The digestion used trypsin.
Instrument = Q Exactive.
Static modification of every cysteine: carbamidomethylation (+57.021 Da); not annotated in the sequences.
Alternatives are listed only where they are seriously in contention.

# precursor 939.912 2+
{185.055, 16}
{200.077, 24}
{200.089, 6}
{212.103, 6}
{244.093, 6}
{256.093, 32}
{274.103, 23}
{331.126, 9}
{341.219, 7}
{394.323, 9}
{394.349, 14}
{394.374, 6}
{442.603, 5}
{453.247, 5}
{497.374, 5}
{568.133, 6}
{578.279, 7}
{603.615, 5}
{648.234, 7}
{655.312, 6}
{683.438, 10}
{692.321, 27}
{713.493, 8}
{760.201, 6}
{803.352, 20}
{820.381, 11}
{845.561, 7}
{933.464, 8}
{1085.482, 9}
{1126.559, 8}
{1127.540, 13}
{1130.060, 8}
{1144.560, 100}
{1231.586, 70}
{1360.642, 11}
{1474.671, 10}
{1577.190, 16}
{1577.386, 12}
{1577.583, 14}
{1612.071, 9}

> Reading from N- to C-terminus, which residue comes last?
The residue is lysine (K).

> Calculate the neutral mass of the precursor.
Multiplying (m/z − 1.00728) by 2 gives a neutral mass of 1877.809 Da.

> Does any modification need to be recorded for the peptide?
Negative.

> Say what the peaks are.
185.055 = b2-H2O | 212.103 = PN internal | 244.093 = NE internal | 256.093 = b3-H2O | 274.103 = b3 | 331.126 = NES internal | 453.247 = PNIQ internal | 578.279 = y5 | 648.234 = b6 | 692.321 = y6 | 820.381 = y7 | 933.464 = y8 | 1126.559 = y10-H2O | 1127.540 = y10-NH3 | 1144.560 = y10 | 1231.586 = y11 | 1360.642 = y12 | 1474.671 = y13

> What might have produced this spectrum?
DSAMNESPNIQNTNTDK 99%

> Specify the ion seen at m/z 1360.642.
The ion y12 gives the peak at m/z 1360.642; it corresponds to the last 12 residues (ESPNIQNTNTDK), charge 1+.

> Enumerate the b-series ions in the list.
b3 and b6.

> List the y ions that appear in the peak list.
y5, y6, y7, y8, y10, y11, y12 and y13.